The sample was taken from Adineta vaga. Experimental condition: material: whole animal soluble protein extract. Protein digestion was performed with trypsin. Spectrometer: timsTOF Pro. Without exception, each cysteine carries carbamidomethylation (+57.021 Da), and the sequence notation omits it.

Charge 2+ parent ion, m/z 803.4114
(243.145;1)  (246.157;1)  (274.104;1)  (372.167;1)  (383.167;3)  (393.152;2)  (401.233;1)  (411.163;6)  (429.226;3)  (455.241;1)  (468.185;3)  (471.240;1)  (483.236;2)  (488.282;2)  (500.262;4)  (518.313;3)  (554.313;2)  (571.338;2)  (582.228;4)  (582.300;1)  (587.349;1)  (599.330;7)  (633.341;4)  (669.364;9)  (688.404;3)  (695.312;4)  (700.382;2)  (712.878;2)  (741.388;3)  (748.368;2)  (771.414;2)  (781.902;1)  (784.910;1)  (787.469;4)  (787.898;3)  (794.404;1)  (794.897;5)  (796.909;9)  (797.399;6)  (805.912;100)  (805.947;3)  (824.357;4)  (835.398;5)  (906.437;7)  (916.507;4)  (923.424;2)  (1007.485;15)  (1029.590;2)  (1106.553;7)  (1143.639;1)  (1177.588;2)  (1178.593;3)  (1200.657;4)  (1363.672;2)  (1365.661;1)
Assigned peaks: 243.145 (b(2)); 274.104 (int(ASD)); 372.167 (int(NWA)); 401.233 (a(3)); 429.226 (b(3)); 483.236 (b(4)-NH3); 500.262 (b(4)); 518.313 (y(4)); 571.338 (a(5)); 582.300 (b(5)-NH3); 599.330 (b(5)); 633.341 (y(5)); 700.382 (b(6)); 748.368 (y(6)); 771.414 (b(7)); 794.404 (precursor-H2O 2+); 794.897 (precursor-NH3 2+); 835.398 (y(7)); 906.437 (y(8)); 1007.485 (y(9)); 1106.553 (y(10)); 1177.588 (y(11)); 1178.593 (y(11) 13C); 1363.672 (y(12))
Peptide call: KNWAVTASDDMLVR
Probability correct: 99%
Not ruled out: nothing close
Precursor error: +6.3 ppm
Observed mass: 1604.808 Da